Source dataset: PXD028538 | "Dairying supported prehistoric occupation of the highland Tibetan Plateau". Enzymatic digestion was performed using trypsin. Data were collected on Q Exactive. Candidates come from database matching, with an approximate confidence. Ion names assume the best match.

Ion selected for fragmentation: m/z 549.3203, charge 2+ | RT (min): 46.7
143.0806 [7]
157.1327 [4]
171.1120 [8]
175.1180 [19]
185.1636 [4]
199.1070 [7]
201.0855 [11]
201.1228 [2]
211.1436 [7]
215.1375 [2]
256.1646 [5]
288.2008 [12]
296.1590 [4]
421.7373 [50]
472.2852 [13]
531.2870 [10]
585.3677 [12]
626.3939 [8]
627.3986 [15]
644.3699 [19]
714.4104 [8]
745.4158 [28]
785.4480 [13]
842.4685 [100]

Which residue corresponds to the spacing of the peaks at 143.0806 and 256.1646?
Observed 113.0840, residue mass 113.0841, matched to leucine or isoleucine (L/I).

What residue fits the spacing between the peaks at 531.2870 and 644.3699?
The residue mass of leucine or isoleucine (L/I) is 113.0841, which matches the gap of 113.0829.

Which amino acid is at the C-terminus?
That is arginine (R).

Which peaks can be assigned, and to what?
y1 175.1180
y2 288.2008
y4 531.2870
y5 644.3699
y6 745.4158
y7 842.4685
y7²⁺ 421.7373
b2 143.0806
b3 256.1646
PT-CO internal 171.1120
PT internal 199.1070
LP internal 211.1436
TL internal 215.1375

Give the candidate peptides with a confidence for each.
AALPTLNELR
Estimated probability: 0.99
Not ruled out: none

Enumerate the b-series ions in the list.
b2 and b3.

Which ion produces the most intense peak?
Peak at m/z 842.4685, assigned y7: the last 7 residues (PTLNELR), charge 1+.

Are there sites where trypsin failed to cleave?
Missed sites: 0.